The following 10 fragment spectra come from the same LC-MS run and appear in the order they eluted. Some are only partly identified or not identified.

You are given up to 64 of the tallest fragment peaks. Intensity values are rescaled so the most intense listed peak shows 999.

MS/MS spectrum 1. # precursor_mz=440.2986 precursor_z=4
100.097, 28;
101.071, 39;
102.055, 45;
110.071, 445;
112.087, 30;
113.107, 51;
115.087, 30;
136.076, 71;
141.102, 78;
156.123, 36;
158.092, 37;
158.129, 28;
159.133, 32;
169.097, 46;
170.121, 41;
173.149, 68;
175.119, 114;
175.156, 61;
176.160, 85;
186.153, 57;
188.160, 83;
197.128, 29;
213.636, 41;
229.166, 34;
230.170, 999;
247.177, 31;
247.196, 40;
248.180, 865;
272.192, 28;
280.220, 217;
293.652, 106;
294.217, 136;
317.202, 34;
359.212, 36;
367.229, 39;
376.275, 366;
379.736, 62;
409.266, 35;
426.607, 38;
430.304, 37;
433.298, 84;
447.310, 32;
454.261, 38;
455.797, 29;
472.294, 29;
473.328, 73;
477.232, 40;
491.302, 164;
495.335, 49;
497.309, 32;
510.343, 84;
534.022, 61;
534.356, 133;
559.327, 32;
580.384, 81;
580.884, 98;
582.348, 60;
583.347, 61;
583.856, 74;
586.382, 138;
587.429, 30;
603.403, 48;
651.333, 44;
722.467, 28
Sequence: no peptide assigned

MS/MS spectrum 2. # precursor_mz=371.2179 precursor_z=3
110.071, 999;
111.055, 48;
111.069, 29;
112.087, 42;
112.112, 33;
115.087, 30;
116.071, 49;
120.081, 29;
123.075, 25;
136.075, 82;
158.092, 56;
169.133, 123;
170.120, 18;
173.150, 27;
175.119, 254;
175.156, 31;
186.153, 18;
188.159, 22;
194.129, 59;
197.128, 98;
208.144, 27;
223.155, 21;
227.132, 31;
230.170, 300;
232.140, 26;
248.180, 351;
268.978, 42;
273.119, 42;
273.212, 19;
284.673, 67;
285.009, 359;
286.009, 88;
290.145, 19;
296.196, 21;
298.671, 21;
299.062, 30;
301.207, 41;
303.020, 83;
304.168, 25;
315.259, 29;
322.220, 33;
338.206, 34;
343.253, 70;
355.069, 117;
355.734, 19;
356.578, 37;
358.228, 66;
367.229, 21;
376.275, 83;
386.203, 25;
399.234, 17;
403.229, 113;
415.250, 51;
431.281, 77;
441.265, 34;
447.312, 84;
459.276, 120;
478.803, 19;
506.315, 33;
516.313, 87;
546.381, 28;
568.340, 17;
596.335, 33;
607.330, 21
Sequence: (tmt)-AGTHILDR, 95%
Chemical formula: C45[13C]4H83N14[15N]O14
Calculated mass: 1110.6348 Da
Precursor error: -2.7 ppm
Intensity explained: 48%
Backbone bonds with an ion: 7 of 7
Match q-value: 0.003
Ions assigned: 175.119 (y(1)); 290.145 (y(2)); 403.229 (y(3)); 516.313 (y(4)); 301.207 (b(1)); 358.228 (b(2)); 459.276 (b(3)); 596.335 (b(4)); 298.671 (b(4)++); 158.092 (y(1)-NH3); 273.119 (y(2)-NH3); 386.203 (y(3)-NH3); 441.265 (b(3)-H2O); 273.212 (a(1)); 431.281 (a(3)); 568.340 (a(4)); 110.071 (Imm-H); 112.087 (Imm-R-NH3); 230.170 (whole tag)

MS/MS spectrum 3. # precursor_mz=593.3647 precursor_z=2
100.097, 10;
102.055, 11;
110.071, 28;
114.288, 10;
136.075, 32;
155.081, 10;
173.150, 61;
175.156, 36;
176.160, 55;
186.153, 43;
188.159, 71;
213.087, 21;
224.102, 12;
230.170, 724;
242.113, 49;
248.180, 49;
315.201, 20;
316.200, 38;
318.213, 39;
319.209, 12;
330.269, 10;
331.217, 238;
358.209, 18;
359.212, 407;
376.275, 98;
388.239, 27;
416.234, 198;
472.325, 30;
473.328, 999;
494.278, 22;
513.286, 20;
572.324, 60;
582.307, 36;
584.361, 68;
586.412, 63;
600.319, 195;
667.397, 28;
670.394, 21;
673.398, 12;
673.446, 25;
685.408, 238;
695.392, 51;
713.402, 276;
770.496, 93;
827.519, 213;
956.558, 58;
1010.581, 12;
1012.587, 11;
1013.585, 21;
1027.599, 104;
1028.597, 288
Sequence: (tmt)-EGPSLPK(tmt), 60%
Ions assigned: 376.275 (y(1)); 473.328 (y(2)); 586.412 (y(3)); 673.446 (y(4)); 770.496 (y(5)); 827.519 (y(6)); 359.212 (b(1)); 416.234 (b(2)); 513.286 (b(3)); 600.319 (b(4)); 713.402 (b(5)); 582.307 (b(4)-H2O); 695.392 (b(5)-H2O); 331.217 (a(1)); 388.239 (a(2)); 572.324 (a(4)); 685.408 (a(5)); 584.361 (precursor-H2O++); 155.081 (int(GP)); 224.102 (int(GPS-H2O)); 242.113 (int(GPS)); 102.055 (Imm-E); 230.170 (whole tag)

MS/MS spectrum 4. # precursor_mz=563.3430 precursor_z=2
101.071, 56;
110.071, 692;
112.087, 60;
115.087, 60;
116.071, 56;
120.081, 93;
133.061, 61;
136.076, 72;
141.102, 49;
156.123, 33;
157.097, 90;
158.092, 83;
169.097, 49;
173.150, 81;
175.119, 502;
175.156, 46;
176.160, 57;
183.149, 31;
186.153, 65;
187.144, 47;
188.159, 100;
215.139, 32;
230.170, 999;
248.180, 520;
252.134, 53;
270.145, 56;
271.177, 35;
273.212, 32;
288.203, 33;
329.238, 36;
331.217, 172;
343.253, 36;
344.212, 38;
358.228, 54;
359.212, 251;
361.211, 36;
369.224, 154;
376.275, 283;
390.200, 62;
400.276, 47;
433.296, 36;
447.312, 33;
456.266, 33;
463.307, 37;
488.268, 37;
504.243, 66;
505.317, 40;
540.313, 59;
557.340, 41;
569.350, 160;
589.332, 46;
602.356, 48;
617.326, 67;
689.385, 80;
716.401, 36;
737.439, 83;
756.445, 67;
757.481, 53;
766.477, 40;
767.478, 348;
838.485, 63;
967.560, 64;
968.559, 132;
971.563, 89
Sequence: (tmt)-EPLPATIR, 85%
Chemical formula: C48[13C]4H89N12[15N]O14
Calculated mass: 1124.6756 Da
Precursor error: -3.7 ppm
Intensity explained: 43%
Backbone bonds with an ion: 6 of 7
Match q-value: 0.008
Ions assigned: 175.119 (y(1)); 288.203 (y(2)); 557.340 (y(5)); 767.478 (y(7)); 359.212 (b(1)); 456.266 (b(2)); 569.350 (b(3)); 737.439 (b(5)); 838.485 (b(6)); 158.092 (y(1)-NH3); 271.177 (y(2)-NH3); 540.313 (y(5)-NH3); 331.217 (a(1)); 252.134 (int(PAT-H2O)); 270.145 (int(PAT)); 112.087 (Imm-R-NH3); 230.170 (whole tag)

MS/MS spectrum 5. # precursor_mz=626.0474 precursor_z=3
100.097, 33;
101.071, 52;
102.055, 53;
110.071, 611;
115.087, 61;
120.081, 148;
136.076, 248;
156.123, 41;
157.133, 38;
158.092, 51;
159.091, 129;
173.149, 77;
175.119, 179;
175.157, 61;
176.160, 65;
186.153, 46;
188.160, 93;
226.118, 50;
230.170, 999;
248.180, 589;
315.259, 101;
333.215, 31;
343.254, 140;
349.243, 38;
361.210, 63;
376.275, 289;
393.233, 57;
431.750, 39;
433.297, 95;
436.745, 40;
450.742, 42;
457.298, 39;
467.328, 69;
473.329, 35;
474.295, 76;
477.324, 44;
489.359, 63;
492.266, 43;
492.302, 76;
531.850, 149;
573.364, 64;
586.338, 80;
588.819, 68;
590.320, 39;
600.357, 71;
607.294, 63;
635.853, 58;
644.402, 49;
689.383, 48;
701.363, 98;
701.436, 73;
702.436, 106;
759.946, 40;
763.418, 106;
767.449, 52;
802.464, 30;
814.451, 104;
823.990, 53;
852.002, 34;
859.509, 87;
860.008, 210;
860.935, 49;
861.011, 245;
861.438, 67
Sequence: (tmt)-LNEIDESLK(tmt)K(tmt), 75%
Ions assigned: 376.275 (y(1)); 467.328 (y(4)++); 531.850 (y(5)++); 767.449 (y(9)++); 343.254 (b(1)); 457.298 (b(2)); 586.338 (b(3)); 814.451 (b(5)); 315.259 (a(1)); 102.055 (Imm-E); 230.170 (whole tag)

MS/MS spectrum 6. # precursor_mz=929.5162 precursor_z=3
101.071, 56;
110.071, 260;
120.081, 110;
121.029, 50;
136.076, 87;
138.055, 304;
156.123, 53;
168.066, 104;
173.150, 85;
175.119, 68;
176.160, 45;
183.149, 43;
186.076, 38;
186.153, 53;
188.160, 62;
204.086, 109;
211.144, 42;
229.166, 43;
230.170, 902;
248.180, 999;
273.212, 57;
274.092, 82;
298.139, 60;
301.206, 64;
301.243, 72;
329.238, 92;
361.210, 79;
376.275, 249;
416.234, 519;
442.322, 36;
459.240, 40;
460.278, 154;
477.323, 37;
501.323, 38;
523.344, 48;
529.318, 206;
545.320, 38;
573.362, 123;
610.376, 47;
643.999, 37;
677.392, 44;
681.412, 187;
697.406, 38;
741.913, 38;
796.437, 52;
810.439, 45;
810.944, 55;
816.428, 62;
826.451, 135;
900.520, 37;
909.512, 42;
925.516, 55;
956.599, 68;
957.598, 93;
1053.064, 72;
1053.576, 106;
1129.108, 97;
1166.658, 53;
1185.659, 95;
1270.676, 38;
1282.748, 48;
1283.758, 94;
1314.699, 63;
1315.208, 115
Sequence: no reliable match

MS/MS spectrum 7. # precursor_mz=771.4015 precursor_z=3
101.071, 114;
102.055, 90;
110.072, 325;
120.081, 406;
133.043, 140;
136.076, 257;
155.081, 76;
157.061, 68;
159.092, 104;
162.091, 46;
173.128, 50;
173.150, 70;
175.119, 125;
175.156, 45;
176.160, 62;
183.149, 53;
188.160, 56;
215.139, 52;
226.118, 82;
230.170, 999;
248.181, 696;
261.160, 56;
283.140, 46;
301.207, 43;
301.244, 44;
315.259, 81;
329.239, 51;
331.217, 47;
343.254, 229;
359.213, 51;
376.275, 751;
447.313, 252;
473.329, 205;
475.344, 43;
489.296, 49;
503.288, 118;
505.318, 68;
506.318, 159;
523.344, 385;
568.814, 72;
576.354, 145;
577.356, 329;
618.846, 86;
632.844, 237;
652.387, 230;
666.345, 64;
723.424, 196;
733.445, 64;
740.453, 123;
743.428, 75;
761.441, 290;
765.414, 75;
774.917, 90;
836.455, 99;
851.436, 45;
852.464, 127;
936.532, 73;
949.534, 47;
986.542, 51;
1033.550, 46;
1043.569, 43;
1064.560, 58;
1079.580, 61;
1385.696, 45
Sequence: (tmt)-LYAPSPGAGC(cam)SGLEAEFK(tmt), 99%
Chemical formula: C98[13C]8H164N22[15N]2O31S
Calculated mass: 2311.1924 Da
Precursor error: -4.2 ppm
Intensity explained: 54%
Backbone bonds with an ion: 11 of 17
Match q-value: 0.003
Ions assigned: 376.275 (y(1)); 523.344 (y(2)); 652.387 (y(3)); 723.424 (y(4)); 852.464 (y(5)); 343.254 (b(1)); 506.318 (b(2)); 577.356 (b(3)); 761.441 (b(5)); 986.542 (b(8)); 1043.569 (b(9)); 743.428 (b(5)-H2O); 315.259 (a(1)); 733.445 (a(5)); 226.118 (int(PGA)); 283.140 (int(PGAG)); 102.055 (Imm-E); 120.081 (Imm-F); 133.043 (Imm-C(cam)); 136.076 (Imm-Y); 230.170 (whole tag)

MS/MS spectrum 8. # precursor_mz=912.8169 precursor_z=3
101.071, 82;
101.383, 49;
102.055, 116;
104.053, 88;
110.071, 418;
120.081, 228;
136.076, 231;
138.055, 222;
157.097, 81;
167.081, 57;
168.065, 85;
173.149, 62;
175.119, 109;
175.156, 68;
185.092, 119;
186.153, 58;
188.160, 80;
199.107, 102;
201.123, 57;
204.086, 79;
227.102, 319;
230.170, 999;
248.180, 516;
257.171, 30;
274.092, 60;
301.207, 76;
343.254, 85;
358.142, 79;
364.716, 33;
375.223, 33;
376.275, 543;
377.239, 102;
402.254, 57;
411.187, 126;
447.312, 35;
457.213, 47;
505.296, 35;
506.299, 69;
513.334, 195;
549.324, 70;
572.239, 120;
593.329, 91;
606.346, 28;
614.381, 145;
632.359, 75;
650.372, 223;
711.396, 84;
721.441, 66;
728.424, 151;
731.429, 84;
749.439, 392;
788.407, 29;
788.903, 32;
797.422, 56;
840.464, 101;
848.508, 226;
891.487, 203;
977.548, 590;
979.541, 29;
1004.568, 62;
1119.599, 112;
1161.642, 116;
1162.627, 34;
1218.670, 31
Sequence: no peptide assigned

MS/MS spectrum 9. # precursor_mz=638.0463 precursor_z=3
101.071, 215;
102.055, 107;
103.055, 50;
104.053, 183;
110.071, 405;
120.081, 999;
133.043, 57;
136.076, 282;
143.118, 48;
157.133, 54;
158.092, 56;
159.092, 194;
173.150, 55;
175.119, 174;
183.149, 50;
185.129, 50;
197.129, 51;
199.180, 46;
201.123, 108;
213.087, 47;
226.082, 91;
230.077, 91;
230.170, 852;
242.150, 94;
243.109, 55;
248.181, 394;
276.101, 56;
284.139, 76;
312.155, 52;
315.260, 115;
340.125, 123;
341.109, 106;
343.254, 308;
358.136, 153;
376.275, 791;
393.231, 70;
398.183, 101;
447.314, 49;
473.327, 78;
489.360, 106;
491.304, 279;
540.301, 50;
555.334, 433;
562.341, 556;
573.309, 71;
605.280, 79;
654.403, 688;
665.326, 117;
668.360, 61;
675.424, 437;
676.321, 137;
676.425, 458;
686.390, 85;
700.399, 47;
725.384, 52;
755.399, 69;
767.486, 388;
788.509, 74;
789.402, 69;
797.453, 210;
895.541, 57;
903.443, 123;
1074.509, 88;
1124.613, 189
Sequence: (tmt)-LPDVIQNDILADK(tmt), 99%
Chemical formula: C80[13C]8H148N18[15N]2O26
Calculated mass: 1911.1083 Da
Precursor error: +4.6 ppm
Intensity explained: 47%
Backbone bonds with an ion: 10 of 12
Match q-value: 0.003
Ions assigned: 376.275 (y(1)); 491.304 (y(2)); 562.341 (y(3)); 675.424 (y(4)); 788.509 (y(5)); 343.254 (b(1)); 555.334 (b(3)); 654.403 (b(4)); 767.486 (b(5)); 895.541 (b(6)); 1124.613 (b(8)); 315.260 (a(1)); 312.155 (int(PDV)); 358.136 (int(QND)); 101.071 (Imm-Q); 230.170 (whole tag)

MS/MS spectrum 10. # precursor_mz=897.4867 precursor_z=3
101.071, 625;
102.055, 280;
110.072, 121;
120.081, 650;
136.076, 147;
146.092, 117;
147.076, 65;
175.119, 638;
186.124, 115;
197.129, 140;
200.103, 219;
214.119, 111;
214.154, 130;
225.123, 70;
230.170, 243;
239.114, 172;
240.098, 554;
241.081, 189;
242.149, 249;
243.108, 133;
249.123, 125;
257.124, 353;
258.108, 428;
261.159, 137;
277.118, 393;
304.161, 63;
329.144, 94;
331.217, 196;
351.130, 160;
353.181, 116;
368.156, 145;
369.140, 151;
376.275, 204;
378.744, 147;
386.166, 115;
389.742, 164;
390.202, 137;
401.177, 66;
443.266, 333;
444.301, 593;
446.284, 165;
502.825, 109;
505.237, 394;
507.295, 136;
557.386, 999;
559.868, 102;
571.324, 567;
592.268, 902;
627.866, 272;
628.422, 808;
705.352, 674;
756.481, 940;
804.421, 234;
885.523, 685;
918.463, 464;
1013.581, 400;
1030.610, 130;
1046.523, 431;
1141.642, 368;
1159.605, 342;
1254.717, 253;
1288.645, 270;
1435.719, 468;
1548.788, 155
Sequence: unidentified
Some peaks fit a peptide that may have been co-isolated: (tmt)-TIIAQEQQIFELQNVISSNER (3+, m/z 897.15): 175.119 (y(1)); 304.161 (y(2)); 444.301 (b(2)); 505.237 (y(4)); 557.386 (b(3)); 592.268 (y(5)); 628.422 (b(4)); 705.352 (y(6)); 756.481 (b(5)); 804.421 (y(7)); 885.523 (b(6)); 918.463 (y(8)); 1013.581 (b(7)); 1046.523 (y(9)); 1141.642 (b(8)); 1159.605 (y(10)); 1254.717 (b(9)); 1288.645 (y(11)); 1435.719 (y(12))

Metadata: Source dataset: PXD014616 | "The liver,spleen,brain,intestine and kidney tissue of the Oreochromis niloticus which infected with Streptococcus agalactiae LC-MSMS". Sample from Oreochromis niloticus niloticus. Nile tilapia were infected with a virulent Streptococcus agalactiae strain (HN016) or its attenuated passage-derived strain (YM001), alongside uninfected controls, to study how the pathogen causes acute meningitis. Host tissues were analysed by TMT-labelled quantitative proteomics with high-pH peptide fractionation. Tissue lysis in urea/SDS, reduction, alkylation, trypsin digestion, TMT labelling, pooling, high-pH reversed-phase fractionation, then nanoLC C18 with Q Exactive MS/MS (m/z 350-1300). Conditions of this sample: fraction: 10. Peptides were generated by digestion with trypsin. Setup: Q Exactive, HCD.